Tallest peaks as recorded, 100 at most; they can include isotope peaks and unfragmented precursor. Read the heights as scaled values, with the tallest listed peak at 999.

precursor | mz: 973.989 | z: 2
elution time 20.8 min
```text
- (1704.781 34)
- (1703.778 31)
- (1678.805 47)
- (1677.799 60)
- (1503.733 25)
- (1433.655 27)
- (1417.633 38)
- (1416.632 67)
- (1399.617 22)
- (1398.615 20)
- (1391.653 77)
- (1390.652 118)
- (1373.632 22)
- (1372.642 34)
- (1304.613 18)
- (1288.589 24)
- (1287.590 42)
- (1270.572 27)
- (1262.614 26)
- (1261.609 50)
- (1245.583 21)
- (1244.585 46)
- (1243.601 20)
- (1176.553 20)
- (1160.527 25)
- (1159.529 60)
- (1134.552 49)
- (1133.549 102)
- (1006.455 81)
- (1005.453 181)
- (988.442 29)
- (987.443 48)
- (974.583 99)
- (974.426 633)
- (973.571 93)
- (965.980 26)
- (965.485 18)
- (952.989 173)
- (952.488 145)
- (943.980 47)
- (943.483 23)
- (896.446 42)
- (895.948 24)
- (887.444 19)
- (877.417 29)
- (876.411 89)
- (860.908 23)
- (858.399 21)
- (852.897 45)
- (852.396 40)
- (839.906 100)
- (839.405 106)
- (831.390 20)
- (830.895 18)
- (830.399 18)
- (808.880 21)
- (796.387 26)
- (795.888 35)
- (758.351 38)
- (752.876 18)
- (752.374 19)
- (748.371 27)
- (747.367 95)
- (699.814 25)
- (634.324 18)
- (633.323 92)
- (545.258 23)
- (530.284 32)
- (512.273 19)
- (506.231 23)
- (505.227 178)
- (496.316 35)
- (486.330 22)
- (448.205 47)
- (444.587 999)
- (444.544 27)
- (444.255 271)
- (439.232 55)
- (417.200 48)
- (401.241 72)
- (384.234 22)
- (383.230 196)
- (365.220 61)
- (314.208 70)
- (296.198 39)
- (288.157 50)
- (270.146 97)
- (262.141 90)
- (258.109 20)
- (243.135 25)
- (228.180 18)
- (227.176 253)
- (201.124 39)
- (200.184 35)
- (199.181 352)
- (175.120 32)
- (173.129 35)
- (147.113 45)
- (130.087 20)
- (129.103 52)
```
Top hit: (carb)-IISSIEQKEENKGGEDK
P(correct): 95%
Mods: carbamylation on the N-terminus; Theoretical neutral mass: 1945.9593 Da; Intensity explained: 36%; Protein match: 14-3-3 protein epsilon (YWHAE, P62258); Protein's organism: Homo sapiens; Measured neutral mass: 1945.963 Da
Interpreted peaks:
y1 +K: 147.113
y2 +D: 262.141
y4 +GE: 448.205
y5 +G: 505.227
y6 +K: 633.323
y7 +N: 747.367
y8 +E: 876.411
y9 +E: 1005.453
y10 +K: 1133.549
y11 +Q: 1261.609
y12 +E: 1390.652
y13 +I: 1503.733
y13(2+): 752.374
y14(2+) +S: 795.888
y15 +S: 1677.799
y15(2+): 839.405
y16(2+) +I: 895.948
y1-NH3: 130.087
y8-H2O: 858.399
y9-H2O: 987.443
y11-H2O: 1243.601
y11-NH3: 1244.585
y12-H2O: 1372.642
y15-H2O(2+): 830.399
a1: 129.103
prec-NH3(2+): 965.485
int. ISS-H2O: 270.146
int. ISS: 288.157
int. ISSI: 401.241
int. SSIE: 417.200
y5+i: 506.231
y6+i: 634.324
y7+i: 748.371
y13(2+)+i: 752.876
y14(2+)+i: 796.387
y15-H2O(2+)+i: 830.895
y15-H2O(2+)+2i: 831.390
y15(2+)+i: 839.906
y8+i: 877.417
y16(2+)+i: 896.446
prec-NH3(2+)+i: 965.980
y9-H2O+i: 988.442
y9+i: 1006.455
y10+i: 1134.552
y11-NH3+i: 1245.583
y11+i: 1262.614
y12+i: 1391.653
y15+i: 1678.805

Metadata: Organism(s): Homo sapiens. Experimental condition: clinical group: histologically normal; time: adult; material: adrenal gland; extract: SDS-PAGE gel protein fractionation; method: gel fractionation, LTQ Orbitrap Velos; fraction: 16. enzyme=trypsin. Which fragmentation method? HCD.